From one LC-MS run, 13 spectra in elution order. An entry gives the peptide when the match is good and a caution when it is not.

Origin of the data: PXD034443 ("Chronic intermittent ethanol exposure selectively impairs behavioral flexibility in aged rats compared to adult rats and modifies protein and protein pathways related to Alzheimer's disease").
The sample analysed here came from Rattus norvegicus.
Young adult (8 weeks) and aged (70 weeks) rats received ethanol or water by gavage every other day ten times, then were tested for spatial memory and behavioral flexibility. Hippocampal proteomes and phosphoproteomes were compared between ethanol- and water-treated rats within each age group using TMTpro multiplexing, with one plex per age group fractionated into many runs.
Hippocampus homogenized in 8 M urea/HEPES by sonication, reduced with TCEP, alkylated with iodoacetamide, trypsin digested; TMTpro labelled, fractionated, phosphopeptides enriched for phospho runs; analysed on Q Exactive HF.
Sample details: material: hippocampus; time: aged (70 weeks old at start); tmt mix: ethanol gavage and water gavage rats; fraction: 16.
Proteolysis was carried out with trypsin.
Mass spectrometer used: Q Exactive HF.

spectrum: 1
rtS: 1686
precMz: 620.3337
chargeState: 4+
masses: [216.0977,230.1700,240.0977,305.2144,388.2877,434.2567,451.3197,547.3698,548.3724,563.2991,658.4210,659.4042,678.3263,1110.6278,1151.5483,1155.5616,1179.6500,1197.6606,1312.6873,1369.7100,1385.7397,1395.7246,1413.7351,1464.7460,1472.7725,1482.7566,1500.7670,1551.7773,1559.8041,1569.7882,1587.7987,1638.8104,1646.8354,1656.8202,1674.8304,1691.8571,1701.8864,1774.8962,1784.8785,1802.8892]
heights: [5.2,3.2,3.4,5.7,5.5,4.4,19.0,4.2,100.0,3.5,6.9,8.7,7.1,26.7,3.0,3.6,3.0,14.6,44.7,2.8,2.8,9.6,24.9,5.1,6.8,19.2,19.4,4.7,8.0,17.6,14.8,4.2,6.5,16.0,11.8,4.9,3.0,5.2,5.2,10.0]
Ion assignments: {"int. SQ": 216.0977, "intact tag": 305.2144, "b1": 434.2567, "y1": 451.3197, "y2": 548.3724, "b2": 563.2991, "y3-H2O": 658.4210, "y3-NH3": 659.4042, "b3": 678.3263, "b4": 1110.6278, "b5-H2O": 1179.6500, "b5": 1197.6606, "b6": 1312.6873, "a7": 1385.7397, "b7-H2O": 1395.7246, "b7": 1413.7351, "a8": 1472.7725, "b8-H2O": 1482.7566, "b8": 1500.7670, "a9": 1559.8041, "b9-H2O": 1569.7882, "b9": 1587.7987, "a10": 1646.8354, "b10-H2O": 1656.8202, "b10": 1674.8304, "a11": 1774.8962, "b11-H2O": 1784.8785, "b11": 1802.8892}
Top hit: [TMTpro]-EEDK[TMTpro]SDTSSSQQPK[TMTpro]
Estimated confidence: near certain, 99%

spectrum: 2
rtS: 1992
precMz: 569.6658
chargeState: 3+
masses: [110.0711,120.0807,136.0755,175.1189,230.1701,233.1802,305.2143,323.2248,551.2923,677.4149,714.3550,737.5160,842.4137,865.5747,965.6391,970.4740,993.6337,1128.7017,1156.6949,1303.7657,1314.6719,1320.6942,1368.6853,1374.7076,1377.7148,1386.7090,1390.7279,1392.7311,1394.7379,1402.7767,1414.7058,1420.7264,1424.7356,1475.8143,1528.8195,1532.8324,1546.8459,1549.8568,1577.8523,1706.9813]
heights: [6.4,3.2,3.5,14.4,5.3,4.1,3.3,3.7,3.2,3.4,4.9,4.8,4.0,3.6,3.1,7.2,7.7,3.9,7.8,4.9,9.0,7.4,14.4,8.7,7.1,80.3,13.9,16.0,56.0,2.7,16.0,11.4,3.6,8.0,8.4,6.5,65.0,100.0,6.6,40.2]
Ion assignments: {"imm(F)": 120.0807, "imm(Y)": 136.0755, "y1": 175.1189, "intact tag": 305.2143, "y4": 551.2923, "y5": 714.3550, "b1": 737.5160, "y6": 842.4137, "b2": 865.5747, "a3": 965.6391, "y7": 970.4740, "b3": 993.6337, "a4": 1128.7017, "b4": 1156.6949, "b5": 1303.7657, "precursor": 1706.9813}
Top hit: [TMTpro]-K[TMTpro]QQYFTQR
Estimated confidence: very likely, 90%

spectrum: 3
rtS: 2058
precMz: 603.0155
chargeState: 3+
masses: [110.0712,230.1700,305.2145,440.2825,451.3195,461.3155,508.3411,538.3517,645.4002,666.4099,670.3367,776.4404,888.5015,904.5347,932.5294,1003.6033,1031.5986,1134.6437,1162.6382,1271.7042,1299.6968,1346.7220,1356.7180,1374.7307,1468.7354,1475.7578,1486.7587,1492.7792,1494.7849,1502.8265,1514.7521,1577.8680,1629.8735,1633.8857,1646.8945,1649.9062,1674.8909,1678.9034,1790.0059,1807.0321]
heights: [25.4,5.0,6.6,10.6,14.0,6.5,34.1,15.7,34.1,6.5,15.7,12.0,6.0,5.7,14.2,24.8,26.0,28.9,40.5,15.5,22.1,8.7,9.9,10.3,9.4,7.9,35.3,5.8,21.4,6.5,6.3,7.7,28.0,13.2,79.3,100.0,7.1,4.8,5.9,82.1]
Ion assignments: {"imm(H)": 110.0712, "intact tag": 305.2145, "y1": 451.3195, "b1": 461.3155, "y2": 508.3411, "y3": 645.4002, "y4": 776.4404, "a5": 904.5347, "b5": 932.5294, "a6": 1003.6033, "b6": 1031.5986, "a7": 1134.6437, "b7": 1162.6382, "a8": 1271.7042, "b8": 1299.6968, "y9": 1346.7220, "b9": 1356.7180, "precursor": 1807.0321}
Top hit: [TMTpro]-RPC[Carbamidomethyl]LTVMHGK[TMTpro]
Estimated confidence: near certain, 99%

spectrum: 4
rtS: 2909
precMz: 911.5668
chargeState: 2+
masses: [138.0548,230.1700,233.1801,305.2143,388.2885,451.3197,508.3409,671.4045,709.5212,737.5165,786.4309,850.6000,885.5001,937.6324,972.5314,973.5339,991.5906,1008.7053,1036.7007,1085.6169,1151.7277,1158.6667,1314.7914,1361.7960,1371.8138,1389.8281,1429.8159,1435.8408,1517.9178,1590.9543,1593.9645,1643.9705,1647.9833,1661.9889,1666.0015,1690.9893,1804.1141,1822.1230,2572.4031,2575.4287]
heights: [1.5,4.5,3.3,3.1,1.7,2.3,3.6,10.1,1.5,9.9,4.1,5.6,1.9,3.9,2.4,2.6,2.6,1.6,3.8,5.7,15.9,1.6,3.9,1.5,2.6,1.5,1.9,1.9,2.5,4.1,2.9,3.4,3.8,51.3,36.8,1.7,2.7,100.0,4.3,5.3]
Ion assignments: {"intact tag": 305.2143, "y1": 451.3197, "y2": 508.3409, "y3": 671.4045, "a1": 709.5212, "b1": 737.5165, "b2": 850.6000, "y5": 885.5001, "b3": 937.6324, "y6": 972.5314, "y6 13C": 973.5339, "y7": 1085.6169, "b5": 1151.7277, "b6": 1314.7914, "b7": 1371.8138, "precursor": 1822.1230}
Top hit: [TMTpro]-K[TMTpro]LSDVYGK[TMTpro]
Estimated confidence: likely, 70%

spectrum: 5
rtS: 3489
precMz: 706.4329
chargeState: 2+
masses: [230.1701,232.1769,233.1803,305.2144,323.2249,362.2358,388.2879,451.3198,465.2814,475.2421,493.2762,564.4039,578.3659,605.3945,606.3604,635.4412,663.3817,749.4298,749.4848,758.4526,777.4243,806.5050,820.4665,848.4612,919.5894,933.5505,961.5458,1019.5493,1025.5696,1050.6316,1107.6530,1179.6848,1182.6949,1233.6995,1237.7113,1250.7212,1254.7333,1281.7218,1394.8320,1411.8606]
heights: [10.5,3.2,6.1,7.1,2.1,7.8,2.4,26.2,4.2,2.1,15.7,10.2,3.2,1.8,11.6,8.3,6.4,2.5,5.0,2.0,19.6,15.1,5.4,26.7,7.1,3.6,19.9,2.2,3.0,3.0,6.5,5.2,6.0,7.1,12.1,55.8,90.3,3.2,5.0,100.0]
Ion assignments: {"intact tag": 305.2144, "b1": 362.2358, "y1": 451.3198, "a2": 465.2814, "b2": 493.2762, "y2": 564.4039, "a3": 578.3659, "b3": 606.3604, "y3": 635.4412, "b4": 663.3817, "a5": 749.4298, "y4": 749.4848, "b5": 777.4243, "y5": 806.5050, "a6": 820.4665, "b6": 848.4612, "y6": 919.5894, "a7": 933.5505, "b7": 961.5458, "y7": 1050.6316, "precursor": 1411.8606}
Top hit: [TMTpro]-GMLGNAIK[TMTpro]
Estimated confidence: near certain, 99%

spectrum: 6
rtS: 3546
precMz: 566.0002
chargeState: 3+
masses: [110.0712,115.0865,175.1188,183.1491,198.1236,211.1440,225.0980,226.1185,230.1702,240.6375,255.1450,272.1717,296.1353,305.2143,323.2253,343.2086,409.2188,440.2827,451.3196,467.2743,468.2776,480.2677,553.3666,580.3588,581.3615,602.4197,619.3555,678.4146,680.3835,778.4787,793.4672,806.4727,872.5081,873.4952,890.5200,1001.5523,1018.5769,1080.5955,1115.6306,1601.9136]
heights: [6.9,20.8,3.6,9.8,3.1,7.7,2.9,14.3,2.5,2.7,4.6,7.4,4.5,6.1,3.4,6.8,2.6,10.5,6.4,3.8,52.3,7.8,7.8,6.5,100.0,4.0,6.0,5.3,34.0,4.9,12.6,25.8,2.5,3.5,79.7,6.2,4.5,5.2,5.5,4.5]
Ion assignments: {"imm(H)": 110.0712, "y1": 175.1188, "int. LP-CO": 183.1491, "int. PQ-CO": 198.1236, "int. LP": 211.1440, "int. SH": 225.0980, "int. PQ": 226.1185, "y4 2+": 240.6375, "y2-NH3": 255.1450, "y2": 272.1717, "int. SHA": 296.1353, "intact tag": 305.2143, "y3": 343.2086, "int. LSHA": 409.2188, "a1": 440.2827, "b1": 468.2776, "y4": 480.2677, "a2": 553.3666, "b2": 581.3615, "int. PLLSHA": 619.3555, "b3": 678.4146, "y6": 680.3835, "a4": 778.4787, "y7": 793.4672, "b4": 806.4727, "y8-H2O": 872.5081, "y8-NH3": 873.4952, "y8": 890.5200, "y9-NH3": 1001.5523, "y9": 1018.5769, "y10": 1115.6306}
Top hit: [TMTpro]-YLPQPLLSHAPR
Estimated confidence: near certain, 99%

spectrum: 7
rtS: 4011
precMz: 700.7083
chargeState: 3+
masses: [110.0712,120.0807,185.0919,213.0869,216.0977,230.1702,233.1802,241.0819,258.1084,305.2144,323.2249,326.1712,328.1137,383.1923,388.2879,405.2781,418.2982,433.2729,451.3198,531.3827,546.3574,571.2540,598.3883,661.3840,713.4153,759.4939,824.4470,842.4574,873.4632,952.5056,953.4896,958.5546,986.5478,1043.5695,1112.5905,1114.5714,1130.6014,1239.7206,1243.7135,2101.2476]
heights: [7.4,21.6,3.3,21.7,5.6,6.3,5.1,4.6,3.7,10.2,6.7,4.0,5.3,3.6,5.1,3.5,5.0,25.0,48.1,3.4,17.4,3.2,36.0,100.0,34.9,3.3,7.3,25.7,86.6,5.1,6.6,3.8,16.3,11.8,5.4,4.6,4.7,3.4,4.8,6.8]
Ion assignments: {"imm(F)": 120.0807, "int. DP-CO": 185.0919, "int. DP": 213.0869, "int. SQ": 216.0977, "int. QE": 258.1084, "intact tag": 305.2144, "int. IDP": 326.1712, "int. DPD": 328.1137, "int. PDLG": 383.1923, "a1": 405.2781, "b1": 433.2729, "y1": 451.3198, "b2": 546.3574, "y2": 598.3883, "b3": 661.3840, "y3": 713.4153, "y4-H2O": 824.4470, "y4": 842.4574, "b5": 873.4632, "y5-H2O": 952.5056, "y5-NH3": 953.4896, "a6": 958.5546, "b6": 986.5478, "b7": 1043.5695, "b8-H2O": 1112.5905, "y7": 1114.5714, "b8": 1130.6014}
Top hit: [TMTpro]-QIDPDLGSQEDFK[TMTpro]
Estimated confidence: near certain, 99%

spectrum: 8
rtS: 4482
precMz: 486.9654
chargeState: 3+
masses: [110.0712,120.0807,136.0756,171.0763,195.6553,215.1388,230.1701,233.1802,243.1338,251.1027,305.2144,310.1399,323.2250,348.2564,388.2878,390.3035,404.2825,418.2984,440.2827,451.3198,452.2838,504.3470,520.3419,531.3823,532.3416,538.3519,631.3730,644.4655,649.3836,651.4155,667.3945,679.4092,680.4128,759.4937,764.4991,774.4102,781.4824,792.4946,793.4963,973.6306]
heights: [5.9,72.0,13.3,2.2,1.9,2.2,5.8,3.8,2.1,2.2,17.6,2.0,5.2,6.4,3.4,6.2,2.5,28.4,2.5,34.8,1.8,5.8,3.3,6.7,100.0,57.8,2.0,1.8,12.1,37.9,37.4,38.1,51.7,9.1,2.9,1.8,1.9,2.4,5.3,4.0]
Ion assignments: {"imm(F)": 120.0807, "int. LE-CO": 215.1388, "int. LE": 243.1338, "intact tag": 305.2144, "a1": 390.3035, "b1": 418.2984, "y1": 451.3198, "a2": 504.3470, "y2-H2O": 520.3419, "b2": 532.3416, "y2": 538.3519, "y3-H2O": 649.3836, "a3": 651.4155, "y3": 667.3945, "b3": 679.4092, "a4": 764.4991, "b4": 792.4946}
Top hit: [TMTpro]-LNFLESK[TMTpro]
Estimated confidence: near certain, 99%

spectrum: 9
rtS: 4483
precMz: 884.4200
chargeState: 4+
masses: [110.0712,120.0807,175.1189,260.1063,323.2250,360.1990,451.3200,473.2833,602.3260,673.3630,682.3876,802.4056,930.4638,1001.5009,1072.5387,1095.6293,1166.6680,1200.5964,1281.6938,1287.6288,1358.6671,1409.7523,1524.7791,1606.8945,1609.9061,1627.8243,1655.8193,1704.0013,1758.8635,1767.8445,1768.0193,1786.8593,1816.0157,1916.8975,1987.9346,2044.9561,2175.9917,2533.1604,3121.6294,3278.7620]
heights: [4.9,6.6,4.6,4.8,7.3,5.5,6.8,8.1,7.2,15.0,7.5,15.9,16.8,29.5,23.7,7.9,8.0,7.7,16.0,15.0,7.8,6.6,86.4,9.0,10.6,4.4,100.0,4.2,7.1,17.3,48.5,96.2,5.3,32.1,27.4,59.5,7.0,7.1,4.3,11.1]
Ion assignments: {"y1": 175.1189, "int. MAG": 260.1063, "y3": 360.1990, "y4": 473.2833, "y5": 602.3260, "y6": 673.3630, "y7": 802.4056, "y8": 930.4638, "y9": 1001.5009, "y10": 1072.5387, "b4": 1095.6293, "b5": 1166.6680, "y11": 1200.5964, "b6": 1281.6938, "y12": 1287.6288, "y13": 1358.6671, "b7": 1409.7523, "b8": 1524.7791, "a9": 1627.8243, "b9": 1655.8193, "a10": 1758.8635, "precursor 2+": 1767.8445, "b10": 1786.8593}
Top hit: [TMTpro]-K[TMTpro]QDDADQDMMMAGMASQAAQEAELNAR
Estimated confidence: near certain, 99%

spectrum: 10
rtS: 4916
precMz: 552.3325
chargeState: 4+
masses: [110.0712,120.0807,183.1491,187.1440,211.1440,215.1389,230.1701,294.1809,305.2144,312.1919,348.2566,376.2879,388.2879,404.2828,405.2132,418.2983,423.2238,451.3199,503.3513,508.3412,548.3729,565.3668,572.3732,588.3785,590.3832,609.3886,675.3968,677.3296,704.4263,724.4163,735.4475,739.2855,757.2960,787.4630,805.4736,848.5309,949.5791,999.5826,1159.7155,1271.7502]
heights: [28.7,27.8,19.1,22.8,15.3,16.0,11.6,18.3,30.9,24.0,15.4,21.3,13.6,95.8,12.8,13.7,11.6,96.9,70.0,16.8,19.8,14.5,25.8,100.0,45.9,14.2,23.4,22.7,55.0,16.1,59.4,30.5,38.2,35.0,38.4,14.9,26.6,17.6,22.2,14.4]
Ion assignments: {"imm(H)": 110.0712, "imm(F)": 120.0807, "int. PL-CO": 183.1491, "int. TI-CO": 187.1440, "int. PL": 211.1440, "int. TI": 215.1389, "int. PLT-H2O": 294.1809, "intact tag": 305.2144, "int. PLT": 312.1919, "a1": 376.2879, "b1": 404.2828, "y1": 451.3199, "b2": 503.3513, "b3-H2O": 572.3732, "y2": 588.3785, "b3": 590.3832, "b4": 704.4263, "y3": 735.4475, "b5-H2O": 787.4630, "b5": 805.4736, "y4": 848.5309, "y5": 949.5791, "y7": 1159.7155}
Top hit: [TMTpro]-VVSNTIEPLTLFHK[TMTpro]
Estimated confidence: near certain, 99%

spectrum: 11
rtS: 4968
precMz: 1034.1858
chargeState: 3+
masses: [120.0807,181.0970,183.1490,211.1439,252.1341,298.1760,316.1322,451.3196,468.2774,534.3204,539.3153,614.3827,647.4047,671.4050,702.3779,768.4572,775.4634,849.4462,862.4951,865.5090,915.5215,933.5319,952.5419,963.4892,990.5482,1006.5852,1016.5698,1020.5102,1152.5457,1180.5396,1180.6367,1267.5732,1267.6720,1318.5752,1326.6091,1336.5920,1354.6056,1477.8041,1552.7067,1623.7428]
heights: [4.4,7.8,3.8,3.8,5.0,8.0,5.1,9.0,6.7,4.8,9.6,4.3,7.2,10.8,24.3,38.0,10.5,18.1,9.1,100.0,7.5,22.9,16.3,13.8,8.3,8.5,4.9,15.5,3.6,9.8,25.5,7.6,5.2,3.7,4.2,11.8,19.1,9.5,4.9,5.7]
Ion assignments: {"imm(F)": 120.0807, "int. PL-CO": 183.1490, "int. PL": 211.1439, "int. PPG": 252.1341, "int. PLS": 298.1760, "int. SPM": 316.1322, "y1": 451.3196, "b1": 468.2774, "b2": 539.3153, "y2": 614.3827, "y3": 671.4050, "b3": 702.3779, "y4": 768.4572, "b4": 849.4462, "y5": 865.5090, "y6": 952.5419, "b5": 963.4892, "b6": 1020.5102, "a7": 1152.5457, "b7": 1180.5396, "y8": 1180.6367, "b8": 1267.5732, "y9": 1267.6720, "a9": 1326.6091, "b9-H2O": 1336.5920, "b9": 1354.6056, "y11": 1477.8041, "b11": 1552.7067, "b12": 1623.7428}
Top hit: [TMTpro]-YAYFNGC[Carbamidomethyl]SSPTAPLSPMSPPGYK[TMTpro]
Estimated confidence: near certain, 99%

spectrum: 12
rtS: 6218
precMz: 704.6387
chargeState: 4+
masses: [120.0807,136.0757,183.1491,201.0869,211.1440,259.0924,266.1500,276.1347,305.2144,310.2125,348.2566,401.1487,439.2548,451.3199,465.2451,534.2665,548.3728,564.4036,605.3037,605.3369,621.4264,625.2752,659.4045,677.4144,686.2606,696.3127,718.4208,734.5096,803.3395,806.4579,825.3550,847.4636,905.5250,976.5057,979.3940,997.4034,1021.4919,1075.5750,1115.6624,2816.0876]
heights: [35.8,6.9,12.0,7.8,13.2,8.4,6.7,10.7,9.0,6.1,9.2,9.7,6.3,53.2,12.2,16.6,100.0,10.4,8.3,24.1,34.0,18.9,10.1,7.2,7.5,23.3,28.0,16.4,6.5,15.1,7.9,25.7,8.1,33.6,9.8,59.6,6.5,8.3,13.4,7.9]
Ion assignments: {"imm(F)": 120.0807, "intact tag": 305.2144, "y1": 451.3199, "y2": 564.4036, "b2": 605.3369, "y3": 621.4264, "b3": 718.4208, "y4": 734.5096, "b4": 847.4636, "b5": 976.5057, "b6": 1075.5750}
Top hit: [TMTpro]-NWIEEVTGMGIGTNFQLGLK[TMTpro]
Estimated confidence: very likely, 90%

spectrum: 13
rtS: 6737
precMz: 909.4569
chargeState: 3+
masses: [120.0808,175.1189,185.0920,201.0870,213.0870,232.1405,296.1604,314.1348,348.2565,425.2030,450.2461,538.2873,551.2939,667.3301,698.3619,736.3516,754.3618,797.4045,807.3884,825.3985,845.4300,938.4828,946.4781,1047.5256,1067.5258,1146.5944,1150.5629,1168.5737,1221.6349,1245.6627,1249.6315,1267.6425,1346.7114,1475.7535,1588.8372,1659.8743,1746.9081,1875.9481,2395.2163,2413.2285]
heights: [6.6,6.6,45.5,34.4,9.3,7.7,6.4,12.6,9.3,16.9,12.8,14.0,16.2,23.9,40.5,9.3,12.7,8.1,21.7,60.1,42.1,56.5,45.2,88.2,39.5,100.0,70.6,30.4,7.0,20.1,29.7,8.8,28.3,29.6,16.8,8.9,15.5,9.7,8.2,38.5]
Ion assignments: {"imm(F)": 120.0808, "y1": 175.1189, "b2": 185.0920, "int. AE": 201.0870, "y2": 232.1405, "int. PPT": 296.1604, "b3": 314.1348, "int. EPPT": 425.2030, "y4": 450.2461, "int. PPTEL": 538.2873, "y5": 551.2939, "int. PPTELE": 667.3301, "y6": 698.3619, "y7": 845.4300, "y17 2+": 938.4828, "y8": 946.4781, "y9": 1047.5256, "y10": 1146.5944, "y11": 1245.6627, "y12": 1346.7114, "y13": 1475.7535, "y14": 1588.8372, "y15": 1659.8743, "y16": 1746.9081, "y17": 1875.9481, "y22-H2O": 2395.2163, "y22": 2413.2285}
Top hit: [Acetyl]-AAEPPTELESAIETVVTTFFTFAGR
Estimated confidence: near certain, 99%